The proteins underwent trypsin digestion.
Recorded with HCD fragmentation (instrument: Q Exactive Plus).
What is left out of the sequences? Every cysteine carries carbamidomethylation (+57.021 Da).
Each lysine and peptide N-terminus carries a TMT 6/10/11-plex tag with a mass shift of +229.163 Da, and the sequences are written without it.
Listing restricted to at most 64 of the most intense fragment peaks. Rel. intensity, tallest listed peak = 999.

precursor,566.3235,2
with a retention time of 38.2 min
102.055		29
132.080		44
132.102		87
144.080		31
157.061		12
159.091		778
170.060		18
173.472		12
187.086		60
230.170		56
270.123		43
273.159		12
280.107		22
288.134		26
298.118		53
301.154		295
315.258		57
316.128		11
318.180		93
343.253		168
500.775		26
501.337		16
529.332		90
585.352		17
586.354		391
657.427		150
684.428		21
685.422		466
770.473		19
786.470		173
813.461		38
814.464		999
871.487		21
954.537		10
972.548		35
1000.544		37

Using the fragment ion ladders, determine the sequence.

For the precursor at m/z 566.3235 in charge state 2+, the neutral mass is 1130.632 Da.

The b series goes from the N-terminus, and its starting value is a proton (1.007):
b1 343.253: +342.246 = L/I with the terminal +229.16
b2 529.332: +186.079 = W
b3 586.354: +57.022 = G
b4 685.422: +99.068 = V
b5 814.464: +129.042 = E
b6 1000.544: +186.080 = W
MH+ minus water minus the last b ion: 113.09 = L/I

IWGVEWL is the matched peptide, and its calculated mass is 1130.633 Da. The steps do not tell L from I, so the letters chosen there are not shown by the ladders.

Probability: 99%
Marked peaks: 102.055: imm(E); 132.102: y1; 159.091: imm(W); 230.170: intact tag; 288.134: internal-EW-CO; 298.118: internal-EW-H2O; 315.258: a1; 316.128: internal-EW; 318.180: y2; 343.253: b1; 501.337: a2; 529.332: b2; 586.354: b3; 657.427: a4; 685.422: b4; 786.470: a5; 814.464: b5; 972.548: a6; 1000.544: b6